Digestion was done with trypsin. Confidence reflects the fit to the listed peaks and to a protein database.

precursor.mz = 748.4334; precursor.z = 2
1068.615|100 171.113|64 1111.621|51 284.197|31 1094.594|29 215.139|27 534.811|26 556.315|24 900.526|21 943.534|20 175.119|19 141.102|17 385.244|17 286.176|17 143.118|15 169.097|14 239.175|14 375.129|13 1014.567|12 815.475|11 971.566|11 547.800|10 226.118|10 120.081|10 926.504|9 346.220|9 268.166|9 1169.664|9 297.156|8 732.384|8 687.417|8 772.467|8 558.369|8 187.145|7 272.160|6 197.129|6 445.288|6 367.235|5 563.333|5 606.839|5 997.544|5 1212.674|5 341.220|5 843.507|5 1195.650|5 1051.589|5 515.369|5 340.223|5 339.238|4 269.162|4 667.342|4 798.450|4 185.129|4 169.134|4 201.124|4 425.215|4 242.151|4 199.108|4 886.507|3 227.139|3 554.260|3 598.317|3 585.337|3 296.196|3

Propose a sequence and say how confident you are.
1) VALTPAGAQELVK(carb)R | 90%

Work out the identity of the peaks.
b2 = 171.113 | y10 = 1111.621 | b3 = 284.197 | y10-NH3 = 1094.594 | int. LT = 215.139 | y10^2+ = 556.315 | y8 = 943.534 | y1 = 175.119 | int. PA-CO = 141.102 | b4 = 385.244 | int. ALT = 286.176 | a2 = 143.118 | int. PA = 169.097 | y9 = 1014.567 | y6 = 815.475 | y10-NH3^2+ = 547.800 | int. PAG = 226.118 | y8-NH3 = 926.504 | y2 = 346.220 | int. ALT-H2O = 268.166 | int. PAGA = 297.156 | y5 = 687.417 | y4 = 558.369 | int. LT-CO = 187.145 | int. LT-H2O = 197.129 | y3 = 445.288 | b4-H2O = 367.235 | y11^2+ = 606.839 | y9-NH3 = 997.544 | y11 = 1212.674 | y11-NH3 = 1195.650 | b11 = 1051.589 | y6-NH3 = 798.450 | int. AL = 185.129 | int. PAGAQ = 425.215 | int. TP = 199.108 | y7 = 886.507 | int. PAGAQE = 554.260

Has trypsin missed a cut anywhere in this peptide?
No.

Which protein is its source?
Alanine dehydrogenase (GCM10007049_32840, A0A918UW08, Echinicola pacifica), residues 16 to 29.

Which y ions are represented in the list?
y1, y2, y3, y4, y5, y6, y7, y8, y9, y10 and y11.